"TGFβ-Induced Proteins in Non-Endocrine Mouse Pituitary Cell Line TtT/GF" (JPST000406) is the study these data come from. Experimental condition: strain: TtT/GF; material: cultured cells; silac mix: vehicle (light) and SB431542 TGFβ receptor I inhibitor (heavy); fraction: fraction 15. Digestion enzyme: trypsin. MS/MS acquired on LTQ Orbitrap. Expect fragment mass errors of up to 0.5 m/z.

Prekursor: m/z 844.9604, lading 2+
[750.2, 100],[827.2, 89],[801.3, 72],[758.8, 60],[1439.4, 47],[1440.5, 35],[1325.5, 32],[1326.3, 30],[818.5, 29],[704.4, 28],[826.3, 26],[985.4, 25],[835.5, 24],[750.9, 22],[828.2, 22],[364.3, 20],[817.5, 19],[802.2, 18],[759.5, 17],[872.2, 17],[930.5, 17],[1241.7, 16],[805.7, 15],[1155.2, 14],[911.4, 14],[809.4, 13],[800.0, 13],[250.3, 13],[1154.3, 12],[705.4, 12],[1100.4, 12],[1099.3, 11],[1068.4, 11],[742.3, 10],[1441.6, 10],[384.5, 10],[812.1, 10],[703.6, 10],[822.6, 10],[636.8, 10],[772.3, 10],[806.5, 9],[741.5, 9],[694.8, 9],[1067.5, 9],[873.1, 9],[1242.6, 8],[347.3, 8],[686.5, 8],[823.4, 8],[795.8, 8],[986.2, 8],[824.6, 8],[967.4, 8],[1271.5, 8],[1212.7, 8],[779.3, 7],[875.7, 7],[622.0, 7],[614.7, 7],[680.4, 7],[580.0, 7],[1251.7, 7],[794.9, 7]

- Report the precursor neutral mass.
  Evaluating 2 × (m/z − 1.00728) gives 1687.906 Da.

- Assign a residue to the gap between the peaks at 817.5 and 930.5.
  The observed gap, 113.0, agrees with the residue mass of leucine or isoleucine (L/I), 113.1.

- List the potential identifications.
  - GDQFSSHLINLLNPK(+6.02) [99%]

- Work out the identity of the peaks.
  250.3: y2, 364.3: y3, 622.0: b6, 694.8: y12++, 704.4: y6, 705.4: y6 isotope, 742.3: b7-NH3, 750.2: y13-H2O++, 758.8: y13++, 817.5: y7, 872.2: b8, 873.1: b8 isotope, 930.5: y8, 967.4: b9-H2O, 985.4: b9, 986.2: b9 isotope, 1067.5: y9, 1099.3: b10, 1212.7: b11, 1241.7: y11, 1242.6: y11 isotope, 1325.5: b12, 1326.3: b12 isotope, 1439.4: b13, 1440.5: b13 isotope

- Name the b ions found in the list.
  b6, b8, b9, b10, b11, b12 and b13.

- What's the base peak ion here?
  Assignment for m/z 750.2: y13-H2O++, i.e. the last 13 residues (QFSSHLINLLNPK), charge 2+ after loss of water.